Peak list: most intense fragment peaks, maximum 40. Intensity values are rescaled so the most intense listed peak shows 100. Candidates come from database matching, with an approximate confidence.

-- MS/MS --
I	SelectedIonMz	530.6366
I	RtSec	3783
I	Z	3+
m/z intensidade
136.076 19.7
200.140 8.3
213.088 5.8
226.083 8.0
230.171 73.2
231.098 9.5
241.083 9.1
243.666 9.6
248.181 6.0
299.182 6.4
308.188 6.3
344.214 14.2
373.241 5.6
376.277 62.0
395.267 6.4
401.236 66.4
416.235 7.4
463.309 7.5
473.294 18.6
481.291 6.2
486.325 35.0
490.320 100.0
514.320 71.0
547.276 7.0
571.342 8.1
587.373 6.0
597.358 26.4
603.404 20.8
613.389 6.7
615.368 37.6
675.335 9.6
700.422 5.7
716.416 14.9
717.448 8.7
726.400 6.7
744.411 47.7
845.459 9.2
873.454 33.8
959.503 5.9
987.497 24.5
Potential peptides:
#1 (+229.16)-NGITEENLNK(+229.16), probability 0.99
PTMs: a TMT 6/10/11-plex tag on the N-terminus and a TMT 6/10/11-plex tag on K10 | Chemical formula: C62[13C]8H118N16[15N]2O23 | Calculated monoisotopic mass: 1588.8826 Da | Matched intensity: 85% | Bond coverage: 9 of 9 | Protein match: Syntaxin-binding protein 1 (Stxbp1, O08599) | Position in protein: 416-425 | Protein's organism: Mus musculus | Observed mass: 1588.888 Da | Residues the ladder does not order: none
Ions assigned: internal TE-H2O (213.088), intact tag (230.171), internal TE (231.098), b1 (344.214), a2 (373.241), y1 (376.277), b2 (401.236), y9(3+) (416.235), y2-NH3 (473.294), a3 (486.325), y2 (490.320), b3 (514.320), a4 (587.373), b4-H2O (597.358), y3 (603.404), b4 (615.368), y4-NH3 (700.422), a5 (716.416), y4 (717.448), b5-H2O (726.400), b5 (744.411), a6 (845.459), b6 (873.454), a7 (959.503), b7 (987.497)

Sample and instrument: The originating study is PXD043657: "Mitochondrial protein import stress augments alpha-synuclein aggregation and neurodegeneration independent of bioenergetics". Origin (species): Mus musculus. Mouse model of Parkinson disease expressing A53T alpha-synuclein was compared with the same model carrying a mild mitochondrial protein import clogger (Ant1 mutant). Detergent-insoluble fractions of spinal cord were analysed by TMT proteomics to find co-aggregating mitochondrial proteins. Recorded for this sample: material: spinal cord, Triton X-100 insoluble fraction; extract: 0.5% Triton X-100 insoluble fraction. Digest: trypsin. Mass spectrometer: Orbitrap Fusion Lumos.